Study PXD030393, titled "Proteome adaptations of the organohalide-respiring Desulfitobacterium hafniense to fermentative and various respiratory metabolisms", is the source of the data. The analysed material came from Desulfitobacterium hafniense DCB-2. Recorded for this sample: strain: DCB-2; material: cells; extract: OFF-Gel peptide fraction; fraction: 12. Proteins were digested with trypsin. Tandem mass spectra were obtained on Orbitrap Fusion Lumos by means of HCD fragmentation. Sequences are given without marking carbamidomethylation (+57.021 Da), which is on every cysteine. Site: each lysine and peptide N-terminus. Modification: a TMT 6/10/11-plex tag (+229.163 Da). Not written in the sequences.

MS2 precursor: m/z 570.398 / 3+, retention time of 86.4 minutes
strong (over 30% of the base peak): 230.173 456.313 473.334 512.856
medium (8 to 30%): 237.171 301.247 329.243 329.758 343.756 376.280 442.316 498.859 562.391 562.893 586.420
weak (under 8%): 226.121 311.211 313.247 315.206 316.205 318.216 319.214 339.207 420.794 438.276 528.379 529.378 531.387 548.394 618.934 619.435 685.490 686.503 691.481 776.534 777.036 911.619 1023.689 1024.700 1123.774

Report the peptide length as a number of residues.
10 residues in total.

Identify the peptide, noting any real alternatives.
VKPGALVIPK
Certainty: 99%

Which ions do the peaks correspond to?
473.334 = y2; 230.173 = cleaved tag; 512.856 = b6^2+; 456.313 = b5^2+; 376.280 = y1; 562.893 = b7^2+ isotope; 562.391 = b7^2+; 343.756 = b2^2+; 329.243 = b1; 586.420 = y3; 237.171 = y2^2+; 301.247 = a1; 420.794 = b4^2+; 1024.700 = b6; 686.503 = b2; 339.207 = internal PGAL; 226.121 = internal PGA; 438.276 = internal PGALV; 1123.774 = b7; 619.435 = b8^2+ isotope; 911.619 = b5; 618.934 = b8^2+; 1023.689 = y8; 685.490 = y4

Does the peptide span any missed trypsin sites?
No missed sites.

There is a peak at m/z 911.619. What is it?
mz=911.619; ion=b5; description=the first 5 residues (VKPGA), charge 1+